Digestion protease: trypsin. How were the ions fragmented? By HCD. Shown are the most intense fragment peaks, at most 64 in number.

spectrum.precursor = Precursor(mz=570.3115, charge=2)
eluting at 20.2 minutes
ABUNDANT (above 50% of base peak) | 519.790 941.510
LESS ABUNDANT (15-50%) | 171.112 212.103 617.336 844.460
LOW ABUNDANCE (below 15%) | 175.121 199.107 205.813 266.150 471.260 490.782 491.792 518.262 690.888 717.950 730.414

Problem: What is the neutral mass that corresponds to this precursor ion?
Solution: Neutral mass: 1138.608 Da; formula: (m/z − 1.00728) × 2.

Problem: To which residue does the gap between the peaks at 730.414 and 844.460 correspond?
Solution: The gap amounts to 114.046; the matching residue is asparagine (N) at residue mass 114.043.

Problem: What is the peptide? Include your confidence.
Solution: TPPNIVNTQR
P(correct): 0.99

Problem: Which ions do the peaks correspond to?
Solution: {"a2": 171.11, "y1": 175.12, "b2": 199.11, "int(PN)": 212.10, "y8(2+)": 471.26, "y4": 518.26, "y9(2+)": 519.79, "y5": 617.34, "y6": 730.41, "y7": 844.46, "y8": 941.51}